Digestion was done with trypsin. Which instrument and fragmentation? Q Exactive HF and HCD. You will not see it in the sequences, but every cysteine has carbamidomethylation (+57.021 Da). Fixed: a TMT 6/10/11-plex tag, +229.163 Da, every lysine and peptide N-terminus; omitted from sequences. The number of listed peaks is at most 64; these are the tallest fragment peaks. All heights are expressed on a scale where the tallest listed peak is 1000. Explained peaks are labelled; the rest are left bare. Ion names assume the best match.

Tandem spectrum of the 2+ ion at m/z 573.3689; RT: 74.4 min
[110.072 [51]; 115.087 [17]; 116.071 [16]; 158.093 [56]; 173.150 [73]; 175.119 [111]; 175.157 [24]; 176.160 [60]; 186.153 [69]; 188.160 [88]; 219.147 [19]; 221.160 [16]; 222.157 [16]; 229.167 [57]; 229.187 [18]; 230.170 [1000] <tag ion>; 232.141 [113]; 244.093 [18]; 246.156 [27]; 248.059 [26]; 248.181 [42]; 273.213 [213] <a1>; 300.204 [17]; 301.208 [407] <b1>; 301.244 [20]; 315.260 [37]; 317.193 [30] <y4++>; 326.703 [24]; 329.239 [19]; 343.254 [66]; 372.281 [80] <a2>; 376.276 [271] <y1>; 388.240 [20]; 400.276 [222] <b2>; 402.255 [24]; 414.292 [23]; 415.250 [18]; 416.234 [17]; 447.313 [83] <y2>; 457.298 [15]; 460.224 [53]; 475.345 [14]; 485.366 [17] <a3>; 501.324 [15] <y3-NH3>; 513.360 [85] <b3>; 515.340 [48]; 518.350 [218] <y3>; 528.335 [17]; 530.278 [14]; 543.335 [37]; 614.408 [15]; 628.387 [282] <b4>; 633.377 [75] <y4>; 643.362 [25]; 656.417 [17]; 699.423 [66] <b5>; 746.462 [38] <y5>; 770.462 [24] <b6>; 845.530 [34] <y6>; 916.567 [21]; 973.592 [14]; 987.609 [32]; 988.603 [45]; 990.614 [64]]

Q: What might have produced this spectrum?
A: AVLDAAK - near certain, 99%

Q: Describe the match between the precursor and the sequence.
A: The computed m/z is 573.3684; the error is therefore +1.0 ppm.